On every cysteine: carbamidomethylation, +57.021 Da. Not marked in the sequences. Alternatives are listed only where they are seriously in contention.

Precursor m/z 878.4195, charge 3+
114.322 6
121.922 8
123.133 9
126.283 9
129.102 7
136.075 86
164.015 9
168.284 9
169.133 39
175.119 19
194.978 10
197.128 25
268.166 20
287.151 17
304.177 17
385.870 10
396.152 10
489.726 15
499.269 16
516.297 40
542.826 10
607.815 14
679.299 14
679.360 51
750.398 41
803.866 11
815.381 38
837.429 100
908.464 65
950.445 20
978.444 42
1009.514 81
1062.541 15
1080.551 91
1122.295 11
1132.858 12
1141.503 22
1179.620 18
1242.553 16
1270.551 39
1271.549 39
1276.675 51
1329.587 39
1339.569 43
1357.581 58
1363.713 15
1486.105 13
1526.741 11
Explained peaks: 837.429 [y7], 1080.551 [y10], 136.075 [immonium Y], 1009.514 [y9], 908.464 [y8], 1357.581 [b11], 1276.675 [y12], 679.360 [y5], 1339.569 [b11-H2O], 978.444 [b8], 750.398 [y6], 516.297 [y4], 169.133 [int(PV-CO)], 1271.549 [b10 13C], 1270.551 [b10], 1329.587 [a11], 815.381 [b7], 197.128 [int(PV)], 1141.503 [b9], 950.445 [a8], 268.166 [int(PVA)], 175.119 [y1], 1179.620 [y11], 304.177 [b2], 287.151 [b2-NH3], 1242.553 [a10], 499.269 [y4-NH3], 1363.713 [y13], 489.726 [b8²⁺], 1062.541 [y10-H2O], 679.299 [b11²⁺], 803.866 [b14-H2O²⁺]
Hits:
1. FRPNEGNYYESPVATASAYPLMR: secure, 99%
Modified residues: none; Chemical formula: C118H173N31O36S; Backbone bonds with an ion: 15 of 22; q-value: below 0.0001; Stretches of unproven order: F1-R2, P3-N7, P20-M22

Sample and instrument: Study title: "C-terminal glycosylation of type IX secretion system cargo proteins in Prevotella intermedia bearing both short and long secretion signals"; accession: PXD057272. Sample species: Prevotella intermedia ATCC 25611 = DSM 20706. Digestion of the proteins employed trypsin. What were the spectra measured on? Orbitrap Fusion Lumos.